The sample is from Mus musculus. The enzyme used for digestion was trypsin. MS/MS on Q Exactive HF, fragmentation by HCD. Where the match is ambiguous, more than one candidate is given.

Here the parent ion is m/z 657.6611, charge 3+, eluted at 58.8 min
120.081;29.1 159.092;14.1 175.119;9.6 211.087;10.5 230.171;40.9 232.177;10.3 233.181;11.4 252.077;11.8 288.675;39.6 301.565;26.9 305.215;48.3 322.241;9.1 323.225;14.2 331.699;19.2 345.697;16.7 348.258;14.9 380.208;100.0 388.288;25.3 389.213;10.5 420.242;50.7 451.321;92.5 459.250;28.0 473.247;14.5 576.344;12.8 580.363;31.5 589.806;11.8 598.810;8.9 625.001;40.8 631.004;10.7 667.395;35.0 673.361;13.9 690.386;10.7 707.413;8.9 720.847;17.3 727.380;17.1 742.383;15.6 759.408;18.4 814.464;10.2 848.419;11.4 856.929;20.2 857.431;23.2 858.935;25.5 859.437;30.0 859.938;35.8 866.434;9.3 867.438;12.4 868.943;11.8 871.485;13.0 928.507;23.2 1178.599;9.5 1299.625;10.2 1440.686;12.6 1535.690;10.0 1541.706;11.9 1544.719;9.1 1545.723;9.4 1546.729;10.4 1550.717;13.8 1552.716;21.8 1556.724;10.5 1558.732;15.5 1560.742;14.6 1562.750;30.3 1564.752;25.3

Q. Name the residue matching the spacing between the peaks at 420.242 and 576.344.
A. For a gap of 156.102, the match is arginine (R), with residue mass 156.101.

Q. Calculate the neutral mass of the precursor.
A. Computed: 1969.961 Da. Method: (m/z − 1.00728) × 3.

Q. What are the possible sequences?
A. [TMTpro]-DRNS[Phospho]WGGFSEK[TMTpro], probability 0.99

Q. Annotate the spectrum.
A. Imm-F (120.081); Imm-W (159.092); b2^2 (288.675); intact tag (305.215); b3^2 (345.697); b4-H3PO4^2 (380.208); b1 (420.242); y1 (451.321); b5-H3PO4^2 (473.247); b2 (576.344); y2 (580.363); precursor-H3PO4^3 (625.001); y3 (667.395); b3-NH3 (673.361); b3 (690.386); y10-H3PO4^2 (727.380); b4-H3PO4 (759.408); y4 (814.464); y5 (871.485); y6 (928.507)